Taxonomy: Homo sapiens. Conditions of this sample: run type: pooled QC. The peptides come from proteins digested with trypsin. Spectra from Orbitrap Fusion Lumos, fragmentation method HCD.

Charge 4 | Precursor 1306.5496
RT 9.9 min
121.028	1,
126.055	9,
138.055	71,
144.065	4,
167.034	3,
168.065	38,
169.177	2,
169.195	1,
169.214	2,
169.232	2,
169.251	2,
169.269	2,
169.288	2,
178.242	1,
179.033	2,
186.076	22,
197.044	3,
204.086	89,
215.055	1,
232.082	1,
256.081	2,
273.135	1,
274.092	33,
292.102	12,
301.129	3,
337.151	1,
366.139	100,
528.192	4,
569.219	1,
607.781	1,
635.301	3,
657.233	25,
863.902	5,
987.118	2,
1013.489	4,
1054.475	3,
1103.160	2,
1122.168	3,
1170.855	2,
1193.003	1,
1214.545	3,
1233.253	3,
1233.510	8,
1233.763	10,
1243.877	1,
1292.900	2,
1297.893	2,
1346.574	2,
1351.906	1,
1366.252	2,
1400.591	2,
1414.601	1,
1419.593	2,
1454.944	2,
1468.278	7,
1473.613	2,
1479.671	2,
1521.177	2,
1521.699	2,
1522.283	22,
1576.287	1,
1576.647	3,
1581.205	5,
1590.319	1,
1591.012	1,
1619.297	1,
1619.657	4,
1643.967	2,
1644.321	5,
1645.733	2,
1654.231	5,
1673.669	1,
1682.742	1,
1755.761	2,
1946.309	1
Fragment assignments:
mz,ion
1214.545,y10
607.781,y10++
863.902,y14++
1013.489,y17++ +VTV
301.129,b2 +HY
1645.733,b14
273.135,a2
138.055,ox HexNAc fragment
144.065,ox HexNAc fragment
168.065,ox HexNAc-2H2O
186.076,ox HexNAc-H2O
204.086,ox HexNAc
274.092,ox NeuAc-H2O
292.102,ox NeuAc
366.139,ox HexHexNAc
528.192,ox Hex2HexNAc
657.233,ox HexHexNAcNeuAc
1054.475,Y1+++
1103.160,Y1+Fuc+++
1122.168,Y2+++
1170.855,Y2+Fuc+++
1479.671,Y0++
1581.205,Y1++
1654.231,Y1+Fuc++
1682.742,Y2++
1755.761,Y2+Fuc++
Possible sequences:
1. HYTN(+2262.81)SSQDVTVPC(+57.02)RVPPPPPC(+57.02)C(+57.02)HPR with an M+2 precursor (prob. 90%)
Molecular formula: C212H334N46O100S3
Explained intensity: 76%
Bonds covered: 5 of 24
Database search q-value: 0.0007
Observed mass: 5222.169 Da (M+2 peak)